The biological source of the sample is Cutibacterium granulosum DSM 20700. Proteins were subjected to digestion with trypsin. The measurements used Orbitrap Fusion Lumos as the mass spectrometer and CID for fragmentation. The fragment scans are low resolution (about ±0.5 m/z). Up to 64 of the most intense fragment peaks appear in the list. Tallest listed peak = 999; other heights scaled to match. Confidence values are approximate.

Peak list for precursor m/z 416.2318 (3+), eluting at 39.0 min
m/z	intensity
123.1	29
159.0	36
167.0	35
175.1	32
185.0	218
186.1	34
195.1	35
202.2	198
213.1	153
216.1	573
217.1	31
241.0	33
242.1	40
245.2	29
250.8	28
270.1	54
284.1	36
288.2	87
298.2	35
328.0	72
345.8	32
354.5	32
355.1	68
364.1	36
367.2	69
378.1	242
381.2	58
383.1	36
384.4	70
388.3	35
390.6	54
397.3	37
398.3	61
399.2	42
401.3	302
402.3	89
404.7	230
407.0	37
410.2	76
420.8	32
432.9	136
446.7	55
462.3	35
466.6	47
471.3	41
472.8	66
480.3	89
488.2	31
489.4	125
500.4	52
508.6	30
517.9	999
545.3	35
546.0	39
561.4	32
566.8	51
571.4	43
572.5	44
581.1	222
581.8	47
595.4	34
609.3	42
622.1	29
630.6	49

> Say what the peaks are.
- 367.2: y3
- 480.3: y4
- 609.3: y5
- 432.9: y7^2
- 489.4: y8^2
- 517.9: y9^2
- 378.1: y10^3
- 213.1: b2
- 383.1: b4
- 185.0: a2

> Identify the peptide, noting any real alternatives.
DPGLRVELYGK (confident, 99%)

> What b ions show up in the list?
b2 and b4.

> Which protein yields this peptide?
N5-carboxyaminoimidazole ribonucleotide synthase (purK, A0A9X5LRX1), residues 341 to 351.

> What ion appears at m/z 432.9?
The peak at m/z 432.9 is the ion y7^2, which here means the last 7 residues (RVELYGK), charge 2+.

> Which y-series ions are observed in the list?
y3, y4, y5, y7, y8, y9 and y10.